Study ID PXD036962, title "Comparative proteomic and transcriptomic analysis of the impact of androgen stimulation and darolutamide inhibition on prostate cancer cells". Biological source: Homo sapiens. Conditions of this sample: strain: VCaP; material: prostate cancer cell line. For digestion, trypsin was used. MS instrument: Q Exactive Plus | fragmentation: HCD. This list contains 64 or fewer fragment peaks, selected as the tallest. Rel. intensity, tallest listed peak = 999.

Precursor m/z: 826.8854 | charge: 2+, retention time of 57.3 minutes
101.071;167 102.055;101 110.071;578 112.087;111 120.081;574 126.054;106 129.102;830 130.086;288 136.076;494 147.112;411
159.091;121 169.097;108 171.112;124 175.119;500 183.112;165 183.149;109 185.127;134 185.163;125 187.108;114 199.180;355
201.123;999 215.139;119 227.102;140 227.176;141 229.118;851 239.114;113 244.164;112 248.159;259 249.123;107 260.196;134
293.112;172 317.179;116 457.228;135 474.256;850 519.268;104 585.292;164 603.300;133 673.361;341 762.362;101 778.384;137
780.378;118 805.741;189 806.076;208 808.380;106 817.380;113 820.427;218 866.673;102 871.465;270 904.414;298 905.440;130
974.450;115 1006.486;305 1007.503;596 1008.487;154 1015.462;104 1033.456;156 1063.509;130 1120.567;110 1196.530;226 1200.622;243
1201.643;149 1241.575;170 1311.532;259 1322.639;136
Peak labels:
mz,ion
102.055,Imm-E
129.102,y1-H2O
130.086,y1-NH3
136.076,Imm-Y
147.112,y1
201.123,a2
229.118,b2
248.159,y2
457.228,b4
474.256,y4
585.292,y5-H2O
603.300,y5
817.380,y7
904.414,y8
1015.462,y9-H2O
1033.456,y9
1196.530,y10
Peptide call: DIIDYESDVEPETK
Probability: 99%
Modified residues: none
Matched intensity: 42%
Source protein: DNA annealing helicase and endonuclease ZRANB3 (ZRANB3, Q5FWF4)
Protein positions: 563-576
Protein's organism: Homo sapiens
Observed mass: 1651.756 Da
Order not shown by the fragments: D1-I2, I3-D4, D8-V9, P11-E12